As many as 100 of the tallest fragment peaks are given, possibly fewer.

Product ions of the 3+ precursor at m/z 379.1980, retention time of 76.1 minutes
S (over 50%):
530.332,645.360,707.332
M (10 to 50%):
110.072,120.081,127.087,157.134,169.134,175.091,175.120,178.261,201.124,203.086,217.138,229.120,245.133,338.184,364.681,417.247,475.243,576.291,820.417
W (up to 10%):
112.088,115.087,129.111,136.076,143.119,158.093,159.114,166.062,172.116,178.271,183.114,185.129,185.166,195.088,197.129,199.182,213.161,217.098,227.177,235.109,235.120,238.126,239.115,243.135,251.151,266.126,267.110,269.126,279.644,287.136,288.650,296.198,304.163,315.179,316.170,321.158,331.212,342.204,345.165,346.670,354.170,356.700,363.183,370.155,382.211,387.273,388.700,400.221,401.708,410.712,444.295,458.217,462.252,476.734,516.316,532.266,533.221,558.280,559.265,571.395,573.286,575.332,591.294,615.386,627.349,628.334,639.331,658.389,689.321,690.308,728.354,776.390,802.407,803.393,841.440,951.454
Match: LAMLMTHYR
Assignment confidence: 0.99
Formula: C50H82N14O12S2
Explained intensity: 37%
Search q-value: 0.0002
From protein: Cysteine--tRNA ligase (cysS, Q2KAA8)
Residues: 311-319
Taxon: Rhizobium etli
Peak assignments:
110.072 Imm-H
112.088 Imm-R-NH3
136.076 Imm-Y
157.134 a2
158.093 y1-NH3
175.120 y1
185.129 b2
238.126 y3++
279.644 y4-H2O++
288.650 y4++
316.170 b3
321.158 y2-NH3
338.184 y2
345.165 y5-H2O++
354.170 y5++
370.155 int(MTH)
401.708 y6-H2O++
410.712 y6++
458.217 y3-NH3
475.243 y3
533.221 int(MTHY)
558.280 y4-H2O
559.265 y4-NH3
576.291 y4
689.321 y5-H2O
690.308 y5-NH3
707.332 y5
802.407 y6-H2O
803.393 y6-NH3
820.417 y6
951.454 y7

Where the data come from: The sample originates from Rhizobium etli CFN 42. Conditions of this sample: strain: CFN42; material: bacteroids from root nodules; setting: symbiosis with Phaseolus vulgaris; time: 18 days post-inoculation. The digest was prepared with trypsin. How were the spectra acquired? On LTQ, using HCD.